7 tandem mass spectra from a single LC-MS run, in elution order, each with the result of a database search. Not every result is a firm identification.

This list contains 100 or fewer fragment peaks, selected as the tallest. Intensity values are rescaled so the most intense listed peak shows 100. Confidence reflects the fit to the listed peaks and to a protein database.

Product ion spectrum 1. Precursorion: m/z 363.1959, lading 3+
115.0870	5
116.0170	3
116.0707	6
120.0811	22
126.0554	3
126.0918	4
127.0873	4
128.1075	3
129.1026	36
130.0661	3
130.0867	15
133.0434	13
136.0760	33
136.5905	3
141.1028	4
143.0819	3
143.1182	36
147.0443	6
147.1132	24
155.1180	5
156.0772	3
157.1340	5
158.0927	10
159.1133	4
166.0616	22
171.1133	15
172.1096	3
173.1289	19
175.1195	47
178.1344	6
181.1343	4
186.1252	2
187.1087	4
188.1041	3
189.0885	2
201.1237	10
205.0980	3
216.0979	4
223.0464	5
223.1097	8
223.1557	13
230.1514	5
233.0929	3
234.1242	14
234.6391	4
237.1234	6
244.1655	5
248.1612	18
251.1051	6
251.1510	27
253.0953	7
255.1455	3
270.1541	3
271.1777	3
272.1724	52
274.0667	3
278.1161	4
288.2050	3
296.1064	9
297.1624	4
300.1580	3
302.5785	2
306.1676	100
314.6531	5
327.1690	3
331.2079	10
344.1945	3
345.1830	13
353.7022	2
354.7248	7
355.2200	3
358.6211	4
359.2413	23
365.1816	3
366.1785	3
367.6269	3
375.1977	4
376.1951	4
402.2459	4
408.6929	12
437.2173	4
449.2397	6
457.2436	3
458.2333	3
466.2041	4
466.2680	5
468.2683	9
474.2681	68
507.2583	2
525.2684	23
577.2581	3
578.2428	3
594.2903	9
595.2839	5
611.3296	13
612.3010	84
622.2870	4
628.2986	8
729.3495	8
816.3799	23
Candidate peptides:
- VAVSTC(+57.02)HGVR as its M+2 isotope (90%)
Marked peaks:
- 133.04: imm(C(cam))
- 143.12: a2
- 158.09: y1-NH3
- 171.11: b2
- 175.12: y1
- 234.64: y4++
- 314.65: y5++
- 331.21: y3
- 365.18: y6++
- 408.69: y7++
- 458.23: y8++
- 468.27: y4
- 628.30: y5
- 729.35: y6
- 816.38: y7

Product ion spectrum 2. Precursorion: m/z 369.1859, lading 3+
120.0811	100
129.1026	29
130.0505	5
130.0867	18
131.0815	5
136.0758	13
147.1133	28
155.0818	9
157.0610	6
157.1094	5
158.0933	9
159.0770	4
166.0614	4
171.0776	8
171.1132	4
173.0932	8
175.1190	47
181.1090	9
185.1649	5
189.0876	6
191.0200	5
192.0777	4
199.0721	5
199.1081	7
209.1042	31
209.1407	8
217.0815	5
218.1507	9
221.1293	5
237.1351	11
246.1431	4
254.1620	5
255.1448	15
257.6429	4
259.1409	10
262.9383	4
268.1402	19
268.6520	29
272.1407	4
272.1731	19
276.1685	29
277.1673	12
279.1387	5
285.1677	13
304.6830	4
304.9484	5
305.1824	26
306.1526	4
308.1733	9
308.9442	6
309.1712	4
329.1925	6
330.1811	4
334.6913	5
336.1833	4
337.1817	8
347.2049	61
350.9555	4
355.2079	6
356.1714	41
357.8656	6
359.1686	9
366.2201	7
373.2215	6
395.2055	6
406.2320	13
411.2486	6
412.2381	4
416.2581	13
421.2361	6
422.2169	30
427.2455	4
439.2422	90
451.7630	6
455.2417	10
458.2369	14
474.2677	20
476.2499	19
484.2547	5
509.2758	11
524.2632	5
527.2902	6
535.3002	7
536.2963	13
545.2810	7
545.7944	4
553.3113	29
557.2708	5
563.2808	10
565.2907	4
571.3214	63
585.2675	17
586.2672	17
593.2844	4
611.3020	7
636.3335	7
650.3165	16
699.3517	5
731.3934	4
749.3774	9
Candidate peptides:
- FAHVSSEATR as its M+1 isotope (99%)
Marked peaks:
- 120.08: imm(F)
- 157.11: y1-H2O
- 158.09: y1-NH3
- 175.12: y1
- 259.14: y2-NH3
- 276.17: y2
- 306.15: b6-H2O++
- 308.17: internal-AHV
- 329.19: y3-H2O
- 330.18: y3-NH3
- 347.20: y3
- 356.17: b3
- 395.21: internal-AHVS
- 427.25: a4
- 455.24: b4
- 458.24: y4-H2O
- 476.25: y4
- 524.26: b5-H2O
- 563.28: y5
- 611.30: b6-H2O
- 650.32: y6
- 749.38: y7

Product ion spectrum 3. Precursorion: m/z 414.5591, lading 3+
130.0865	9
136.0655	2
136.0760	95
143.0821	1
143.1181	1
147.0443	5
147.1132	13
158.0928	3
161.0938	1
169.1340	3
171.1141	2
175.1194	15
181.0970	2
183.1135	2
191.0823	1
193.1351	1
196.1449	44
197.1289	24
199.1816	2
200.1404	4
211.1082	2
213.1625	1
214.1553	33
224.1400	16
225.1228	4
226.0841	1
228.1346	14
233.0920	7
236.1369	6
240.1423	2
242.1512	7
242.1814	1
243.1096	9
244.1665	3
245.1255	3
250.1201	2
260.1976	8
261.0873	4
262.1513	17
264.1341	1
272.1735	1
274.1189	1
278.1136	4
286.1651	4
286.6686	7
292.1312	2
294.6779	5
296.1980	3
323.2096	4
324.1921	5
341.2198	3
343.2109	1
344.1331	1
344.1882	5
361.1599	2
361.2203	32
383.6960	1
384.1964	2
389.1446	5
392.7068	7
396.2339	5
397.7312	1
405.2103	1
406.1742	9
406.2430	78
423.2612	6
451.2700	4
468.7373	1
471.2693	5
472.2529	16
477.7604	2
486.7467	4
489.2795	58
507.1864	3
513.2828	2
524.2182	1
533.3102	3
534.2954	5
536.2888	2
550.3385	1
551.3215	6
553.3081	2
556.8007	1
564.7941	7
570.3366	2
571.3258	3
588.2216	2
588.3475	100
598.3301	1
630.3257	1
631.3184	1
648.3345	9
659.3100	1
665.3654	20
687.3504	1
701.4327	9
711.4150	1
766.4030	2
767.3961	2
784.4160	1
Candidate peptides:
- LGVSTPN(+0.98)GSRPR (75%)
Marked peaks:
- 143.12: a2
- 158.09: y1-NH3
- 171.11: b2
- 175.12: y1
- 272.17: y2
- 286.67: y5++
- 344.19: y6++
- 383.70: y7-H2O++
- 384.20: y7-NH3++
- 392.71: y7++
- 486.75: y9++
- 536.29: y10++
- 564.79: y11++
- 687.35: y6
- 766.40: y7-H2O
- 767.40: y7-NH3
- 784.42: y7

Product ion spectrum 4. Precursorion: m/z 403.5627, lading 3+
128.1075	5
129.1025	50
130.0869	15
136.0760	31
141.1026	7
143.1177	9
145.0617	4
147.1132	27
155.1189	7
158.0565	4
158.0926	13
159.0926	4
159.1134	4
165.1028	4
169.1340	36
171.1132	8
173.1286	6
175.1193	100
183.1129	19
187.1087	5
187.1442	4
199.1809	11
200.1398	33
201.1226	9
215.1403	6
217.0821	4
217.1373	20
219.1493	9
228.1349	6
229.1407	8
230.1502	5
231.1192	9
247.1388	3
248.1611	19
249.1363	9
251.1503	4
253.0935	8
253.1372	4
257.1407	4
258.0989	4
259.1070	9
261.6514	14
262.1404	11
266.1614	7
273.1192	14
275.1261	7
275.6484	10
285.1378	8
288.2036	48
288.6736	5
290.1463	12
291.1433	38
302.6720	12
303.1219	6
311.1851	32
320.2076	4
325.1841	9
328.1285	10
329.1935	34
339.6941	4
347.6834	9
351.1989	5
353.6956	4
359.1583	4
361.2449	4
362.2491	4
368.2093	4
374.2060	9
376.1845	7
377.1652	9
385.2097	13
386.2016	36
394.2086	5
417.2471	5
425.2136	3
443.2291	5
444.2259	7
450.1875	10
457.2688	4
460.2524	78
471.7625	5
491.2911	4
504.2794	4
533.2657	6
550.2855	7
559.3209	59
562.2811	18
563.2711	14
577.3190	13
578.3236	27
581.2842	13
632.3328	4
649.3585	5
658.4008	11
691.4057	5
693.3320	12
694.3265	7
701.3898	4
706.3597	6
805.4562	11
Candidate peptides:
- KHHFVVGLDR as its M+1 isotope (99%)
Marked peaks:
- 158.09: y1-NH3
- 175.12: y1
- 249.14: b2-NH3
- 266.16: b2
- 273.12: y2-NH3
- 275.65: b4++
- 290.15: y2
- 325.18: b5++
- 385.21: b3-H2O
- 386.20: y3-NH3
- 443.23: y4-NH3
- 460.25: y4
- 471.76: y8++
- 533.27: b4-NH3
- 550.29: b4
- 559.32: y5
- 632.33: b5-NH3
- 649.36: b5
- 805.46: b7

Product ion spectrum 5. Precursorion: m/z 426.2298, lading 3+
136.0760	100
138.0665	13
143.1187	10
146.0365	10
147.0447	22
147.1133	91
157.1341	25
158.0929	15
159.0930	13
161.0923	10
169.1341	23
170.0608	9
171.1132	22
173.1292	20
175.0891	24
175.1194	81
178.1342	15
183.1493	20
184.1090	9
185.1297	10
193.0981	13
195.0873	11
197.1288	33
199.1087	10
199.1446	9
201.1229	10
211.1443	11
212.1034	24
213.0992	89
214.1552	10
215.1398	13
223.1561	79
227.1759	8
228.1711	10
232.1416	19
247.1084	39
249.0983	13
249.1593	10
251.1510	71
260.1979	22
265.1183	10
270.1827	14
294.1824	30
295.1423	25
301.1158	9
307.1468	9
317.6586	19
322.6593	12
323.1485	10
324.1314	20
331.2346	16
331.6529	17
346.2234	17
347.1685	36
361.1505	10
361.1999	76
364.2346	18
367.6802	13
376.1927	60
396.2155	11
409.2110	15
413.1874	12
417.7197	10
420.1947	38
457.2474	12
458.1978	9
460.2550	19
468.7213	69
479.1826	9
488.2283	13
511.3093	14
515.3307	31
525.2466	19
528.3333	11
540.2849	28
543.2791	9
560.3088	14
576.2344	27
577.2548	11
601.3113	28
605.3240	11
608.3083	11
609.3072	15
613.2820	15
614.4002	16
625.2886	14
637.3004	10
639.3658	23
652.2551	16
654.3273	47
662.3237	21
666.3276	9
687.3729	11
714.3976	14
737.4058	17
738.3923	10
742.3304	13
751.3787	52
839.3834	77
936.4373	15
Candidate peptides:
- VKLPPEHDWR (99%)
Marked peaks:
- 158.09: y1-NH3
- 159.09: imm(W)
- 175.12: y1
- 211.14: b2-NH3
- 228.17: b2
- 307.15: y4++
- 361.20: y2
- 420.19: y6++
- 468.72: y7++
- 543.28: b9-NH3++
- 613.28: y4
- 742.33: y5
- 839.38: y6
- 936.44: y7

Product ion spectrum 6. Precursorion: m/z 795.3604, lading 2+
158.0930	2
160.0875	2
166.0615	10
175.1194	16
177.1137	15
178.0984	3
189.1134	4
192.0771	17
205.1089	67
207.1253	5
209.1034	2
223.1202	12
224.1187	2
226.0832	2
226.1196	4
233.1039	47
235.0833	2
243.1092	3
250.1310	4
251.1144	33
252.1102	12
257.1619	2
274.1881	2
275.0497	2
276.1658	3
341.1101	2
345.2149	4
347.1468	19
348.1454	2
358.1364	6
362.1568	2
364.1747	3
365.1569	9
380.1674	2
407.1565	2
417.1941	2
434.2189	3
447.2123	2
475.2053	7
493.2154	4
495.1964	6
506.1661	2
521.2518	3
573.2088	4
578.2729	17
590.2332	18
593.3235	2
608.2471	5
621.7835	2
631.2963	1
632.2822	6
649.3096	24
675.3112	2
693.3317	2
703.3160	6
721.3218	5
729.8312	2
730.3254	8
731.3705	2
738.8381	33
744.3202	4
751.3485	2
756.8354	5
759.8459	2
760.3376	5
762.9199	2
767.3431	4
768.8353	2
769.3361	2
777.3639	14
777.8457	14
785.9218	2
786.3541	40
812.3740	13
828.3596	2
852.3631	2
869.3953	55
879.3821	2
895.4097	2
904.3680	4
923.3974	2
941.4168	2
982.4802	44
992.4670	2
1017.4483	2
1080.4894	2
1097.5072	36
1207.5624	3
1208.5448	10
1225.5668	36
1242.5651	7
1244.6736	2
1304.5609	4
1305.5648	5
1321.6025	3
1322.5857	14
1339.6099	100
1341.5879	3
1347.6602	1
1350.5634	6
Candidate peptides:
- (+42.01)-AHNQDLGYAGSC(+57.02)VR (90%)
Marked peaks:
- 158.09: y1-NH3
- 175.12: y1
- 223.12: a2
- 233.10: b2-H2O
- 243.11: internal-NQ
- 251.11: b2
- 252.11: internal-HN
- 257.16: y2-NH3
- 274.19: y2
- 347.15: b3-H2O
- 358.14: internal-NQD
- 365.16: b3
- 380.17: internal-HNQ
- 417.19: y3-NH3
- 434.22: y3
- 475.21: b4-H2O
- 493.22: b4
- 495.20: internal-HNQD
- 521.25: y4
- 578.27: y5
- 590.23: b5-H2O
- 608.25: b5
- 631.30: y6-H2O
- 632.28: y6-NH3
- 649.31: y6
- 693.33: a6
- 703.32: b6-H2O
- 721.32: b6
- 729.83: y13-H2O++
- 730.33: y13-NH3++
- 738.84: y13++
- 760.34: b7-H2O
- 786.35: p-H2O++
- 812.37: y7
- 852.36: y8-NH3
- 869.40: y8
- 923.40: b8-H2O
- 941.42: b8
- 982.48: y9
- 1080.49: y10-NH3
- 1097.51: y10
- 1207.56: y11-H2O
- 1208.54: y11-NH3
- 1225.57: y11
- 1321.60: y12-H2O
- 1322.59: y12-NH3
- 1339.61: y12

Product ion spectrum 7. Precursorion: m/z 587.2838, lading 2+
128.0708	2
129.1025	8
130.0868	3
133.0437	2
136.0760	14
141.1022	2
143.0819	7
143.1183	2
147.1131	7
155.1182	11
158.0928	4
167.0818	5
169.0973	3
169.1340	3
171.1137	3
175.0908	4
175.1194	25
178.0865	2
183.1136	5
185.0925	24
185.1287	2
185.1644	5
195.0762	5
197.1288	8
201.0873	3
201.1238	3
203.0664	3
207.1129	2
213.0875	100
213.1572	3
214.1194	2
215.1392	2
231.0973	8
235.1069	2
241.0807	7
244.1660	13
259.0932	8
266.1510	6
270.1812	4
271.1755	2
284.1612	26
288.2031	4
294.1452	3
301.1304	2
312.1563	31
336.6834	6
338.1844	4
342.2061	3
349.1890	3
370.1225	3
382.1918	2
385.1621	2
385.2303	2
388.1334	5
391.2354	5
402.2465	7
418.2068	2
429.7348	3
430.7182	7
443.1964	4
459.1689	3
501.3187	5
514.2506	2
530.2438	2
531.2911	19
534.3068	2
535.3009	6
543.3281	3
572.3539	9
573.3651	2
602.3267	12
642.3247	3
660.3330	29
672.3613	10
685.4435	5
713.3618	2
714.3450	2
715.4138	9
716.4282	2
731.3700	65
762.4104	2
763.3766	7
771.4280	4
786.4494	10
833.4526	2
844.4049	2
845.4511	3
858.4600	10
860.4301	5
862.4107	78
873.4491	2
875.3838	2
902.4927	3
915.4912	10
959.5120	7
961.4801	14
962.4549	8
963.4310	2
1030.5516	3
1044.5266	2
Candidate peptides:
- (+26.02)-EGVMAEENLR (85%)
Marked peaks:
- 128.07: a1
- 158.09: y1-NH3
- 175.12: y1
- 185.09: a2
- 195.08: b2-H2O
- 201.09: internal-AE
- 213.09: b2
- 231.10: internal-EE-CO
- 241.08: internal-EE-H2O
- 259.09: internal-EE
- 271.18: y2-NH3
- 284.16: a3
- 288.20: y2
- 294.15: b3-H2O
- 312.16: b3
- 402.25: y3
- 443.20: b4
- 531.29: y4
- 642.32: y5-H2O
- 660.33: y5
- 713.36: y6-H2O
- 714.35: y6-NH3
- 731.37: y6
- 844.40: y7-H2O
- 862.41: y7
- 961.48: y8

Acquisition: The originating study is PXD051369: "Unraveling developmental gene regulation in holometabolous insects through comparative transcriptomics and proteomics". Sample source (organism): Bombyx mori. Developmental time course of the silkworm Bombyx mori covering egg, larval, pupal and adult stages, profiled by paired proteomics and 3' RNA-seq from the same whole-animal samples. Five pooled replicates per timepoint were measured by label-free single-shot proteomics to characterise stage-specific protein dynamics and compare them with transcripts and with Drosophila melanogaster. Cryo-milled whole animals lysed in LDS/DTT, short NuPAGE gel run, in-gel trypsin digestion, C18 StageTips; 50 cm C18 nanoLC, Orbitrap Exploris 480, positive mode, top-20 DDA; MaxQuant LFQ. Experimental condition: material: whole animal; time: pupa, day 3 post-pupation; stage: pupa. Digestion: trypsin. The spectra come from Orbitrap Exploris 480, and fragmentation was by HCD.